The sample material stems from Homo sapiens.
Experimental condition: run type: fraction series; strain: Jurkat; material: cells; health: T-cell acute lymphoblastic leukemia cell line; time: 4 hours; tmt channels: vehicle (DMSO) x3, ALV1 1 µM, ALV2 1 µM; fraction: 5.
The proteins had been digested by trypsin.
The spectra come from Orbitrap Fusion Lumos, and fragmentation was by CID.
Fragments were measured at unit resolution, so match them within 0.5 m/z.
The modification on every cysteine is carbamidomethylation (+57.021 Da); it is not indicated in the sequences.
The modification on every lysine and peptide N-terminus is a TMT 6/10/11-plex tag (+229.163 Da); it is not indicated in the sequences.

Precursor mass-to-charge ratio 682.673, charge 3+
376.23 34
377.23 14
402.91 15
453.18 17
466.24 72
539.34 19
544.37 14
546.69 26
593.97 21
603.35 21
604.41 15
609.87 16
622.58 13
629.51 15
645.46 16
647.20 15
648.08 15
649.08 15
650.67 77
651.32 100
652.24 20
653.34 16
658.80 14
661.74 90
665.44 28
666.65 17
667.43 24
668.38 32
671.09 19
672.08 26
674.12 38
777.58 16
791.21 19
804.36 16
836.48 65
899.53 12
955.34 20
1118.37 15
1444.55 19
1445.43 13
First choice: NPQEAESYCAQYK (0.90)
Chemical formula: C83[13C]8H138N20[15N]2O29S | Calculated monoisotopic mass: 2044.9930 Da | Explained intensity: 7% | Protein's organism: Homo sapiens
Fragment assignments: 376.23 is y1, 539.34 is y2, 667.43 is y3